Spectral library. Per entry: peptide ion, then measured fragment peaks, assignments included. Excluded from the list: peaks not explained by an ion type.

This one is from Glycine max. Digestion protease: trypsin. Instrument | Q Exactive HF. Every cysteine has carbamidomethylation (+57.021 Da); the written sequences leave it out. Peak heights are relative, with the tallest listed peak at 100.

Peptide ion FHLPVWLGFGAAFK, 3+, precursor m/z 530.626
159.09 Th / 100 [W immonium]
120.08 Th / 88 [F immonium]
398.22 Th / 68 [b3]
697.36 Th / 68 [y7]
285.13 Th / 64 [b2]
594.34 Th / 38 [b5]
147.11 Th / 24 [y1]
640.34 Th / 20 [y6]
129.10 Th / 20 [y1-18]
493.28 Th / 15 [y5]
294.18 Th / 15 [y2]
262.12 Th / 15 [GFG internal]
365.22 Th / 15 [y3]
200.10 Th / 11 [GAA internal]
110.07 Th / 11 [H immonium]
197.13 Th / 9 [PV internal]
130.09 Th / 8 [y1-17]
Assignment confidence: 0.99

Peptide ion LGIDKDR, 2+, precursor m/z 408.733
86.10 Th / 100 [L/I immonium]
175.12 Th / 22 [y1]
533.27 Th / 22 [y4]
143.12 Th / 20 [a2]
352.19 Th / 20 [y6^2]
418.24 Th / 13 [y3]
84.08 Th / 9 [K-17 immonium]
171.11 Th / 9 [b2]
703.37 Th / 9 [y6]
323.68 Th / 5 [y5^2]
88.04 Th / 3 [D immonium]
646.35 Th / 3 [y5]
290.15 Th / 3 [y2]
267.14 Th / 3 [y4^2]
516.25 Th / 2 [y4-17]
112.09 Th / 2 [R-17 immonium]
515.25 Th / 2 [y4-18]
244.13 Th / 2 [DK internal]
158.09 Th / 1 [y1-17]
Assignment confidence: 0.99

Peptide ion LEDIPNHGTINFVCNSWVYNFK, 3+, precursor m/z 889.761
358.16 Th / 100 [b3]
571.29 Th / 90 [y4]
1217.54 Th / 56 [y9]
215.14 Th / 49 [a2]
243.13 Th / 44 [b2]
408.22 Th / 42 [y3]
670.35 Th / 41 [y5]
1204.59 Th / 37 [b11]
856.43 Th / 32 [y6]
294.18 Th / 31 [y2]
943.47 Th / 27 [y7]
1057.51 Th / 25 [y8]
1351.66 Th / 22 [b12]
620.31 Th / 20 [PNHGTI internal]
977.46 Th / 19 [b9]
234.12 Th / 19 [NF-28 internal]
1090.55 Th / 18 [b10]
275.08 Th / 18 [CN internal]
362.11 Th / 17 [CNS internal]
262.12 Th / 16 [NF internal]
554.26 Th / 16 [y4-17]
1450.72 Th / 16 [b13]
391.20 Th / 15 [y3-17]
1200.53 Th / 13 [y9-17]
278.11 Th / 13 [YN internal]
959.46 Th / 11 [b9-18]
819.40 Th / 11 [b7]
1040.49 Th / 11 [y8-17]
349.16 Th / 10 [PNH internal]
373.19 Th / 10 [SWV internal]
425.18 Th / 9 [YNF internal]
274.12 Th / 6 [SW internal]
388.16 Th / 6 [NSW internal]
602.80 Th / 6 [b11^2]
245.08 Th / 6 [ED internal]
1316.62 Th / 6 [y10]
Assignment confidence: 0.99

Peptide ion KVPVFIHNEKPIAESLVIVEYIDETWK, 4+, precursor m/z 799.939
954.45 Th / 100 [y7]
1083.49 Th / 96 [y8]
1182.56 Th / 80 [y9]
678.31 Th / 74 [y5]
791.39 Th / 70 [y6]
1295.64 Th / 45 [y10]
563.28 Th / 43 [y4]
434.24 Th / 43 [y3]
228.17 Th / 40 [b2]
229.12 Th / 39 [VE internal]
333.19 Th / 37 [y2]
344.19 Th / 36 [PVF internal]
902.51 Th / 27 [b16^2 iso1]
411.22 Th / 23 [PIAE internal]
951.55 Th / 20 [b17^2]
346.12 Th / 19 [DET internal]
392.18 Th / 18 [VEY internal]
902.01 Th / 16 [b16^2]
845.46 Th / 14 [b15^2]
328.11 Th / 9 [DET-18 internal]
282.18 Th / 8 [PIA internal]
358.16 Th / 7 [IDE internal]
505.26 Th / 7 [IVEY internal]
459.21 Th / 7 [IDET internal]
545.27 Th / 6 [y4-18]
457.28 Th / 6 [PVFI internal]
245.08 Th / 6 [DE internal]
300.19 Th / 5 [SLV internal]
Assignment confidence: 0.99

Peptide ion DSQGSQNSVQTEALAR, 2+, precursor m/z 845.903
1088.57 Th / 100 [y10]
974.53 Th / 90 [y9]
788.42 Th / 88 [y7]
1360.69 Th / 76 [y13]
660.37 Th / 55 [y6]
887.50 Th / 54 [y8]
430.28 Th / 47 [y4]
246.16 Th / 42 [y2]
313.11 Th / 42 [b3-18]
559.32 Th / 32 [y5]
175.12 Th / 32 [y1]
359.24 Th / 32 [y3]
1216.64 Th / 32 [y11]
735.87 Th / 27 [y14-18^2]
1303.67 Th / 24 [y12]
388.15 Th / 23 [b4]
185.06 Th / 11 [b2-18]
175.07 Th / 10 [a2]
202.08 Th / 10 [NS internal]
585.23 Th / 10 [b6-18]
770.42 Th / 9 [y7-18]
255.11 Th / 9 [SQG-18 internal]
457.17 Th / 9 [b5-18]
216.10 Th / 9 [SQ internal]
1199.61 Th / 9 [y11-17]
273.12 Th / 8 [SQG internal]
331.12 Th / 7 [b3]
198.09 Th / 6 [SQ-18 internal]
186.09 Th / 5 [QG internal]
Assignment confidence: 0.99